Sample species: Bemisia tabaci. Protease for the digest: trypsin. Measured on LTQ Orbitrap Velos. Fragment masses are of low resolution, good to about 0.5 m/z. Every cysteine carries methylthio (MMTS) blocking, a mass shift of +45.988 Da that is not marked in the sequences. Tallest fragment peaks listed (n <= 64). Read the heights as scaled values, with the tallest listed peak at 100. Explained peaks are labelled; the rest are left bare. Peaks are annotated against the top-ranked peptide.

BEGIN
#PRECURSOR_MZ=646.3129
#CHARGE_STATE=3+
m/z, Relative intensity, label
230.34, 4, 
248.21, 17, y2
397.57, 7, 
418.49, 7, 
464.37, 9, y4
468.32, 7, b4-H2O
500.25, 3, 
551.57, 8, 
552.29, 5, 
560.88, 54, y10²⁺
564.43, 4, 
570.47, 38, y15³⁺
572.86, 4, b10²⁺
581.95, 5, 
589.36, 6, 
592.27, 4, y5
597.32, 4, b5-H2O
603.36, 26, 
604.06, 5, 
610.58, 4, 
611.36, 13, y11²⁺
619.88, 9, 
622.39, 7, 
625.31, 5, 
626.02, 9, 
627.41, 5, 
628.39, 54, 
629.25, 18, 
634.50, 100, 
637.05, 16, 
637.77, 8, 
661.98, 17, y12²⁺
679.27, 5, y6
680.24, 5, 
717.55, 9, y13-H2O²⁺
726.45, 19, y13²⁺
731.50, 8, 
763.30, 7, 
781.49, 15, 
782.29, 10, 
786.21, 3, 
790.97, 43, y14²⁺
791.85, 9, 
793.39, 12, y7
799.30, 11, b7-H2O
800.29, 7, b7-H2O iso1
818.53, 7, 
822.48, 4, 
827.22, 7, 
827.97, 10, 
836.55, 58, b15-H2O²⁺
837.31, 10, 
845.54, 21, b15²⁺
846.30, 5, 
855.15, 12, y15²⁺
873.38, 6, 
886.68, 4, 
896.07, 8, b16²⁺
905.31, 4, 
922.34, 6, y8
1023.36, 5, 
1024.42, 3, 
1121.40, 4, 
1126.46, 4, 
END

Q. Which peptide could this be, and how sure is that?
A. EVKEETTPTENSKSETK 90%

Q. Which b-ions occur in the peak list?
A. b10, b15 and b16.